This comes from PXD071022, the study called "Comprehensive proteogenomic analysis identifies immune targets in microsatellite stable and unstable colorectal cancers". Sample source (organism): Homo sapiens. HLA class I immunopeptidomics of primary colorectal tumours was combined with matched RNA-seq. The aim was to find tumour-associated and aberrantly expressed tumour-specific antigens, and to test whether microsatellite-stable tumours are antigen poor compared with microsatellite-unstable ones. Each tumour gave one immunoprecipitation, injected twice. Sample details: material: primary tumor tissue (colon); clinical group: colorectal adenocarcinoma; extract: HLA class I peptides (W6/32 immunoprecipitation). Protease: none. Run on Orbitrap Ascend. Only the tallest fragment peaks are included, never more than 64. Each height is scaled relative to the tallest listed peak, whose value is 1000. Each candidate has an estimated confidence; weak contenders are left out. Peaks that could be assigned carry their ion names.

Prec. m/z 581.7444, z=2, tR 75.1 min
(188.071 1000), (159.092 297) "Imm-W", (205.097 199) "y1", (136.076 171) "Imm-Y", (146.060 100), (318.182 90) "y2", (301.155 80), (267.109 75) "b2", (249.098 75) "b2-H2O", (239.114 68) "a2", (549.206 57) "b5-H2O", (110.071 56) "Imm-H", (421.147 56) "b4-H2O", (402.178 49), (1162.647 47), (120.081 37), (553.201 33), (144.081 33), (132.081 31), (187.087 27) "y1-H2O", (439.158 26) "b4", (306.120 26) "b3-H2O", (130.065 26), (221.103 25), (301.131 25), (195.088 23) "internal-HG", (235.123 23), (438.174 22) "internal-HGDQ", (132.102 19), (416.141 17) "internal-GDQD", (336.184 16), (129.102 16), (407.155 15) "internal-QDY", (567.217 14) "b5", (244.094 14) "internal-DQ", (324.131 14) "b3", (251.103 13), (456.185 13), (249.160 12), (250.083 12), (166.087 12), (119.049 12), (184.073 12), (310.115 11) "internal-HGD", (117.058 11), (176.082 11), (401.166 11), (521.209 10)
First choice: EHGDQDYIW
Probability correct: 0.99
Runners-up: nothing close
Formula: C52H67N13O18 | Calculated monoisotopic mass: 1161.4727 Da | Share of listed intensity explained: 45% | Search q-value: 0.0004 | Protein: Bax inhibitor 1 (TMBIM6, P55061) | Residues: 197-205 | Order not fixed by the main ion series: E1-H2, D6-Y7